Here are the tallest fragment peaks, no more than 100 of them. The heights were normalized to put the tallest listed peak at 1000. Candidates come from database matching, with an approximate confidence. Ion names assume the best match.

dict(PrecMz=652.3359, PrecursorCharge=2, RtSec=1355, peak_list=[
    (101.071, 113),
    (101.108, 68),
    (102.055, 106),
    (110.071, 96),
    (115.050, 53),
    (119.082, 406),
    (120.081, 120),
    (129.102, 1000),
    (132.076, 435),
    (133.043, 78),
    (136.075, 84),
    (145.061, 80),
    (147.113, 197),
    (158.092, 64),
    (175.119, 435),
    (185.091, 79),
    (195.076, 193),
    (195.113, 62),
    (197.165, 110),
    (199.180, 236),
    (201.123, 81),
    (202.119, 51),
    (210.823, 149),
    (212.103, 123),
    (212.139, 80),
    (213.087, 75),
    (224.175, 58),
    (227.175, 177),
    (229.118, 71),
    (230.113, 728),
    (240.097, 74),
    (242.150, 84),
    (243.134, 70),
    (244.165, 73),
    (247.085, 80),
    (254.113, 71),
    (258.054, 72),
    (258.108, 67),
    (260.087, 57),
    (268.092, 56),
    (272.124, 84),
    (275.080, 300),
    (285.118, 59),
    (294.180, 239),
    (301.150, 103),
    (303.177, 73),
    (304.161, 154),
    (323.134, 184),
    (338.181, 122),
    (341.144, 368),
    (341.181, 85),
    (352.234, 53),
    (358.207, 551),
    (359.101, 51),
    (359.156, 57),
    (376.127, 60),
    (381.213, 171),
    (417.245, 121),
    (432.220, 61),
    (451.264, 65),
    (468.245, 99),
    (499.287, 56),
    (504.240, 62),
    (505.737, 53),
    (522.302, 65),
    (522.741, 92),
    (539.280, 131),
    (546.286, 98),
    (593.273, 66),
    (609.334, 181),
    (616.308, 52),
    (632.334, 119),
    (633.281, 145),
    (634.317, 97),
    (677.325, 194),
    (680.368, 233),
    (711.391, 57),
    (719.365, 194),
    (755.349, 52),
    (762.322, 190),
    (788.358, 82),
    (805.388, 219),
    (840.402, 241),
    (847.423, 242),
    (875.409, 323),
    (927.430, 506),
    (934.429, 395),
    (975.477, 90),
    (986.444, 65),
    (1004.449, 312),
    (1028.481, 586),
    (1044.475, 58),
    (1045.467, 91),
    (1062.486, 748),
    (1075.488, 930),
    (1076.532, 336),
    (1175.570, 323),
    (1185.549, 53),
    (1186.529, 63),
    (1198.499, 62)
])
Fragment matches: y(1) +R = 175.12, y(2) +E = 304.16, y(3) +L = 417.25, y(4) +E = 546.29, y(5) +M = 677.33, y(6) +Q = 805.39, y(7) +E = 934.43, y(8) +Q = 1062.49, y(9) +I = 1175.57, b(4) = 499.29, y(1)-NH3 = 158.09, y(6)-NH3 = 788.36, y(8)-H2O = 1044.48, y(8)-NH3 = 1045.47, y(8)-H2O^2 = 522.74, b(2)-H2O = 224.18, b(3)-H2O = 352.23, b(5)-H2O = 609.33, a(1) = 101.11, imm(Q) = 101.07, imm(E) = 102.06
Plausible peptides:
* KIQEQMELER	99%
Modifications: none
Molecular formula: C54H94N16O19S
Monoisotopic mass: 1302.6602 Da
Explained intensity: 22%
Cleavages seen: 9 of 9
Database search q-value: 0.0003
From protein: Unconventional myosin-VI-like isoform X1 (LOC116306798, A0A6P8J413)
Neutral mass: 1302.657 Da
Residues the ladder does not order: none

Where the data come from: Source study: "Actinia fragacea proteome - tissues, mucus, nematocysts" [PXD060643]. Species: Actinia fragacea. Sample details: material: nematocysts; extract: SDT buffer protein extract, trypsin digest. The sample was digested using trypsin. MS/MS acquired on Q Exactive HF.